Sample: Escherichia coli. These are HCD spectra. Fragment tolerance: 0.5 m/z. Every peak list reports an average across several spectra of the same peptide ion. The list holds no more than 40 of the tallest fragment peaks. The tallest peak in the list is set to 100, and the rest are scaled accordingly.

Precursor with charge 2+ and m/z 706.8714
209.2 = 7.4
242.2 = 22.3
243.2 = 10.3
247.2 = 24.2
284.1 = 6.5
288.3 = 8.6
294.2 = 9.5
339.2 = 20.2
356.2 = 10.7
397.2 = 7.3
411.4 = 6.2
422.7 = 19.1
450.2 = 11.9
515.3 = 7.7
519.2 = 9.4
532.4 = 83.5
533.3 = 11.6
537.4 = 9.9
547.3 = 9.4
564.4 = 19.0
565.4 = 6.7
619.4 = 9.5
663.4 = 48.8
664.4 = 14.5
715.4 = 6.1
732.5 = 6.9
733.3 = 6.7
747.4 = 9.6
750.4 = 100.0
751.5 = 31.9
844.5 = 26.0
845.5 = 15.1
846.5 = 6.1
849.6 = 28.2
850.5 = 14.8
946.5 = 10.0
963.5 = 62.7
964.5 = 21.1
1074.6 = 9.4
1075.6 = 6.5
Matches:
1. Q[Gln->pyro-Glu]PLQNVSMPFLR (99%)
Formula: C64H101N17O17S
Cleavages seen: 6 of 11
Ions assigned:
mz,ion
750.4,y_6
532.4,y_4
963.5,y_8
663.4,y_5 or b_6
751.5,y_6 isotope
849.6,y_7
964.5,y_8 isotope
564.4,b_5
850.5,y_7 isotope
450.2,b_4
533.3,y_4 isotope
946.5,y_8-NH3
537.4,y_9-H2O^2
294.2,a_3
547.3,b_5-NH3
1074.6,y_9-NH3
288.3,y_2
515.3,y_4-NH3
209.2,b_2
565.4,b_5 isotope
1075.6,y_9-NH3 isotope